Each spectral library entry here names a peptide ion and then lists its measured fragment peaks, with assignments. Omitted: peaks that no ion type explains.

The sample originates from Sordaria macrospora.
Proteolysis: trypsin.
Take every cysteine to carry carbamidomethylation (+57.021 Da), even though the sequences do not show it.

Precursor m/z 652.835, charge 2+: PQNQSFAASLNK
    [1079.5455,100%] y10
    [226.1187,99%] b2
    [129.1023,72%] y1-H2O
    [261.1557,50%] y2
    [837.4360,47%] y8
    [644.3247,37%] precursor-NH3++
    [198.1238,36%] a2
    [461.2712,34%] y4
    [147.1129,31%] y1
    [603.3419,31%] y6
    [468.2194,28%] b4
    [340.1624,27%] b3
    [750.4123,24%] y7
    [532.3087,24%] y5
    [965.5001,21%] y9
    [374.2389,19%] y3
    [643.8210,17%] precursor-H2O++
    [130.0864,14%] y1-NH3
    [244.1287,13%] y2-NH3
    [120.0810,12%] imm. F
    [1190.5708,10%] y11-NH3
    [101.0712,10%] imm. Q
    [1062.5131,9%] y10-NH3
    [595.3034,9%] y11-H2O++
    [844.3978,9%] b8
    [451.1937,7%] b4-NH3
    [243.1442,7%] y2-H2O
    [931.4240,7%] b9
    [555.2567,7%] b5
    [243.1103,7%] internal QN
Reliability: very high

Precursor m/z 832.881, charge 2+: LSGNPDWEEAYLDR
    [1081.4987,100%] y8
    [895.4195,98%] y7
    [1293.5734,77%] y10
    [766.3731,72%] y6
    [201.1237,61%] b2
    [175.1191,61%] y1
    [637.3302,56%] y5
    [1196.5154,46%] y9
    [372.1855,45%] b4
    [213.0870,40%] internal PD
    [259.1034,38%] internal SGN
    [173.1284,36%] a2
    [240.1339,35%] b3-H2O
    [566.2939,33%] y4
    [403.2297,21%] y3
    [159.0917,21%] imm. W
    [136.0754,20%] imm. Y
    [183.1132,19%] b2-H2O
    [528.2097,16%] internal PDWE
    [567.2404,15%] b6-NH3
    [290.1471,15%] y2
    [344.1929,12%] a4
    [584.2678,8%] b6
    [185.0922,7%] internal PD-CO
    [258.1447,6%] b3
    [657.2496,6%] internal PDWEE
Reliability: very high

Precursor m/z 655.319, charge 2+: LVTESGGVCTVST
    [207.0975,100%] y2
    [185.1646,98%] a2
    [189.0867,95%] y2-H2O
    [213.1599,57%] b2
    [120.0658,46%] y1
    [743.3954,36%] b8
    [725.3798,25%] b8-H2O
    [644.3187,24%] b7
    [986.4536,23%] b10-H2O
    [201.1233,20%] internal VT
    [231.0975,18%] internal TE
    [102.0549,16%] y1-H2O
    [626.3159,15%] b7-H2O
    [343.1428,15%] internal VCT-H2O
    [133.0428,15%] imm. C(cam)
    [173.1287,11%] internal VT-CO
    [187.1066,10%] internal VS
    [314.2079,10%] b3
    [262.0841,8%] internal CT
    [301.1516,7%] internal SGGV
    [443.2468,7%] b4
    [361.1548,6%] internal VCT
    [244.0737,6%] internal CT-H2O
    [425.2369,6%] b4-H2O
    [203.1028,5%] internal TE-CO
Reliability: very high